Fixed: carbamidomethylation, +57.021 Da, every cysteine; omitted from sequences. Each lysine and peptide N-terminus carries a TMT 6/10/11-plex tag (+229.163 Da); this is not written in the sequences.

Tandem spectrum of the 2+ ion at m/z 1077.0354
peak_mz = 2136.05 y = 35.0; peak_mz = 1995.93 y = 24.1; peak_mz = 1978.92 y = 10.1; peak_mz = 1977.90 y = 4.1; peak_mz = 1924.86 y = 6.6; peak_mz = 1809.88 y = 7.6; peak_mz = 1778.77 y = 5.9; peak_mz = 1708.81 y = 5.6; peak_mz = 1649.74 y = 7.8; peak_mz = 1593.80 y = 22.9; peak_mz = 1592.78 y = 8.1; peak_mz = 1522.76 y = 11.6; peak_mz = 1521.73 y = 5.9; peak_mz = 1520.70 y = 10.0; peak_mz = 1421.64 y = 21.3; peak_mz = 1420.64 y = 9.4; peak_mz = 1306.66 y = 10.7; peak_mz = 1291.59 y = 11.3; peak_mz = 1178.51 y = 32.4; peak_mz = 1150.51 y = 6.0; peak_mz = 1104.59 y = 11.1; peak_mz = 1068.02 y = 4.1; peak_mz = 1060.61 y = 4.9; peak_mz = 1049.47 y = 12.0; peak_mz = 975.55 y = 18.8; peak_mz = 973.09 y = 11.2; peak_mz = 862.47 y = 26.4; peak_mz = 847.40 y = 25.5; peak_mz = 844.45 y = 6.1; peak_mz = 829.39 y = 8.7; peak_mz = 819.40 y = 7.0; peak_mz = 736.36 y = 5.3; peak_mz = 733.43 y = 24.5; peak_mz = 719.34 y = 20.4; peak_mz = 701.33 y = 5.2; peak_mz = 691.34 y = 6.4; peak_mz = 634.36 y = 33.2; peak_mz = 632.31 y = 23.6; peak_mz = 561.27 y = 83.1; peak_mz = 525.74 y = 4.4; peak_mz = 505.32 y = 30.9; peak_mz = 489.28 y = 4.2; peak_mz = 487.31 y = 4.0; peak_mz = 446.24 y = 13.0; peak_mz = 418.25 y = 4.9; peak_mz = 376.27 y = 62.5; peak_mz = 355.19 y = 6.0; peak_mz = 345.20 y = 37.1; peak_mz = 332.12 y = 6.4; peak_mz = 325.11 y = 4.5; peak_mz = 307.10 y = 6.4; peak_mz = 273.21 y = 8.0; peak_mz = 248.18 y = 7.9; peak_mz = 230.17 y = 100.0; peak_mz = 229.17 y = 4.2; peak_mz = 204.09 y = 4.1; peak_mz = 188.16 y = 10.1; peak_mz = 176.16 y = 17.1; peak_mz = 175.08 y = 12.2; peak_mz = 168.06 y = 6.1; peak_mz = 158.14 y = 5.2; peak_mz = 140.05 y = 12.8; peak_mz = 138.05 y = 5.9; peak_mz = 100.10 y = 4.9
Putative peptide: DTDASQW[Oxidation]EIEVEEK
P(correct): 90%
Also possible: none in contention
Modifications: oxidation on W7; Molecular formula: C87[13C]8H147N19[15N]2O35; Calculated monoisotopic mass: 2152.0578 Da; Precursor mass error: -0.7 ppm; Intensity explained: 67%; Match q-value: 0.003; Protein match: Tropomyosin (NEMVEDRAFT_v1g109978, A7S9G3); Taxon: Nematostella vectensis
Fragment annotation: 230.17 is intact tag; 332.12 is internal-W[Oxidation]E; 345.20 is b1; 376.27 is y1; 418.25 is a2; 446.24 is b2; 487.31 is y2-H2O; 505.32 is y2; 561.27 is b3; 632.31 is b4; 634.36 is y3; 691.34 is a5; 701.33 is b5-H2O; 719.34 is b5; 733.43 is y4; 819.40 is a6; 829.39 is b6-H2O; 844.45 is y5-H2O; 847.40 is b6; 862.47 is y5; 975.55 is y6; 1049.47 is b7; 1068.02 is p-H2O++; 1104.59 is y7; 1150.51 is a8; 1178.51 is b8; 1291.59 is b9; 1306.66 is y8; 1420.64 is b10; 1592.78 is y11

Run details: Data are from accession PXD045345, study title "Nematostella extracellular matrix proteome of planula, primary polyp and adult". Organism of origin: Nematostella vectensis. Recorded for this sample: material: decellularized mesoglea (extracellular matrix). Cleaved with trypsin. Instrument | Q Exactive.